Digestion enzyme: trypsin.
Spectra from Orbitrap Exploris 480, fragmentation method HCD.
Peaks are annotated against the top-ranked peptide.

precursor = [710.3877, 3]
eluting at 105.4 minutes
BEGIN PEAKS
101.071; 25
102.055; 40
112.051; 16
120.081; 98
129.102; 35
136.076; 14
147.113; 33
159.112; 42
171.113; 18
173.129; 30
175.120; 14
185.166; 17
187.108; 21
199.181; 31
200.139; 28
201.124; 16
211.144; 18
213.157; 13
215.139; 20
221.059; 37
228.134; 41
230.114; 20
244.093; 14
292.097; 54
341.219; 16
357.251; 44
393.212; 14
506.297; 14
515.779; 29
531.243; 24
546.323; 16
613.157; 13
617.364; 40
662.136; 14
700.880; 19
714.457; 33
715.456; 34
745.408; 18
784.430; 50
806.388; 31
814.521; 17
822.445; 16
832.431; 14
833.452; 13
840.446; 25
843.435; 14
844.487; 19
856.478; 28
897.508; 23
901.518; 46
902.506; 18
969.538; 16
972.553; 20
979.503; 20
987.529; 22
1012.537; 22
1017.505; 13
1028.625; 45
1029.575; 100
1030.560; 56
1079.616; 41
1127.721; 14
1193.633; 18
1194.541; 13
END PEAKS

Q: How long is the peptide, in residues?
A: The peptide has 21 residues.

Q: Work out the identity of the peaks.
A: Imm-Q 101.071, Imm-F 120.081, y1-H2O 129.102, y1 147.113, a2 159.112, b2 187.108, y2-H2O 200.139, y2-NH3 201.124, b5 531.243, y5 546.323, y6 617.364, b8-H2O 822.445, b8 840.446, y8 844.487, y9 901.518, y10 972.553, b9 987.529, y11-NH3 1012.537, y11 1029.575

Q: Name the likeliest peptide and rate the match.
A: SVQDTPIVFIGAGNLATNLAK
How sure: 90%
Other possibilities: none in contention

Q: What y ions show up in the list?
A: y1, y5, y6, y8, y9, y10 and y11.

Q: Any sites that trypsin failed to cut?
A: Missed cleavages: none.